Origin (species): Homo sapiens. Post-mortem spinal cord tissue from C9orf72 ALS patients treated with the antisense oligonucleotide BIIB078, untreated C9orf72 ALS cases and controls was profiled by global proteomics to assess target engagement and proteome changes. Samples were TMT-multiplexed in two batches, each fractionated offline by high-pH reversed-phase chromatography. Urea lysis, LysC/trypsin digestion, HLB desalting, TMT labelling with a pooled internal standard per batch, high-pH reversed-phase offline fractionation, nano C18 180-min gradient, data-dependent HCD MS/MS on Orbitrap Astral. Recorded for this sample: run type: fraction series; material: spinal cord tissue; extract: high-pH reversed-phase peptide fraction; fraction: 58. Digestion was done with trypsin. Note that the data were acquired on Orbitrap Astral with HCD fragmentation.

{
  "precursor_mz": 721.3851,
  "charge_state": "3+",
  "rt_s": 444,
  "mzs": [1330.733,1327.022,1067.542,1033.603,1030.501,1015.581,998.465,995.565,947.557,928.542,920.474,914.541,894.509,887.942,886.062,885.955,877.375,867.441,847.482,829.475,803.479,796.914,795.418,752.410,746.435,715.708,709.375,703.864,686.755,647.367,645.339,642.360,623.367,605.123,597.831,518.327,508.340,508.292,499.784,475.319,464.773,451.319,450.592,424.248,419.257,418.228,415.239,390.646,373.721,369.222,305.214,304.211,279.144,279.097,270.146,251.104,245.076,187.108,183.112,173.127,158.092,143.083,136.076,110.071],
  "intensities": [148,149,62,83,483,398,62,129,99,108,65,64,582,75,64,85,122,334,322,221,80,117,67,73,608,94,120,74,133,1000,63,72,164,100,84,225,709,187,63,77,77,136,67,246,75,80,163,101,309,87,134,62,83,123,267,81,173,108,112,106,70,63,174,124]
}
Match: [TMTpro]-NVEVTVSVYDEDGK[TMTpro] (confidence 99%)
Chemical formula: C82[13C]14H154N18[15N]4O33
Theoretical neutral mass: 2161.1400 Da
Precursor error: -3.0 ppm
Matched intensity: 53%
Backbone bonds with an ion: 11 of 13
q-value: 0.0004
Precursor neutral mass: 2161.133 Da
Residues whose order the peaks leave open: V6-V8
Labelled peaks:
b3: 647.367
y2: 508.340
b4: 746.435
y6: 1030.501
b7-H2O: 1015.581
y5: 867.441
b5: 847.482
b2: 518.327
b5-H2O: 829.475
Y immonium: 136.076
internal DE: 245.076
y3: 623.367
y1: 451.319
whole tag: 305.214
internal YD: 279.097
b6-H2O: 928.542
internal VS: 187.108
precursor-NH3^3+: 715.708
internal YD-CO: 251.104
b1: 419.257
y4: 752.410